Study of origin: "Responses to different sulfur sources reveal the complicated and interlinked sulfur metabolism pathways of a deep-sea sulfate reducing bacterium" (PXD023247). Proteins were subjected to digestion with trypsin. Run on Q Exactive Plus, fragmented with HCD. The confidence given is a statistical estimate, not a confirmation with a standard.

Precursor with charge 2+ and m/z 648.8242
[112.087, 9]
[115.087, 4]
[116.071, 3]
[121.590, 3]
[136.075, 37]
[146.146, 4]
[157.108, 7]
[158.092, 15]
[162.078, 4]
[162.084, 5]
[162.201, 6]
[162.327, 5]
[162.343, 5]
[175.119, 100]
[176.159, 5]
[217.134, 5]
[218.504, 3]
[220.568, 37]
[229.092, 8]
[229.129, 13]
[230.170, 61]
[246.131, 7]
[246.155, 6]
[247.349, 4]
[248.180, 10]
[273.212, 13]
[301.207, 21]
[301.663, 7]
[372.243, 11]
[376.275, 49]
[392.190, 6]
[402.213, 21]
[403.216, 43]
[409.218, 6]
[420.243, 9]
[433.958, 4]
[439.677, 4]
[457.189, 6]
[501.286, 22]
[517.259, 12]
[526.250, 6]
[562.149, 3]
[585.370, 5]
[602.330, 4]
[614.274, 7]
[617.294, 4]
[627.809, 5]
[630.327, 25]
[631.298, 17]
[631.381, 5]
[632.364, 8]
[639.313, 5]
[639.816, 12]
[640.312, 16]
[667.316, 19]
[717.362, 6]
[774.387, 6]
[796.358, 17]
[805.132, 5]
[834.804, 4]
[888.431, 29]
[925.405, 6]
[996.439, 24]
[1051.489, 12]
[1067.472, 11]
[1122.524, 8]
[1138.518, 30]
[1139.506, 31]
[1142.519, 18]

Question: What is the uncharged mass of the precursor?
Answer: Taking the proton mass 1.00728 off the m/z and then multiplying by 2 gives 1295.634 Da.

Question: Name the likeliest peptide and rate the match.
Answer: {"[TMT6plex]-AAEESGNYAR": 0.99}

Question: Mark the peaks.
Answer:
- R-NH3 immonium, 112.09
- Y immonium, 136.08
- y1-H2O, 157.11
- y1-NH3, 158.09
- y1, 175.12
- y2-NH3, 229.13
- intact tag, 230.17
- y2, 246.16
- a1, 273.21
- b1, 301.21
- b2, 372.24
- y3-NH3, 392.19
- y3, 409.22
- b3, 501.29
- b4, 630.33
- prec-H2O(2+), 639.82
- prec-NH3(2+), 640.31
- y6, 667.32
- b5, 717.36
- b6, 774.39
- y7, 796.36
- b7, 888.43
- y8, 925.41
- y9, 996.44
- b8, 1051.49
- b9, 1122.52

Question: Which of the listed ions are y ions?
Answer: y1, y2, y3, y6, y7, y8 and y9.

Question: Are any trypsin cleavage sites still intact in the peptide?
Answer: No site was missed.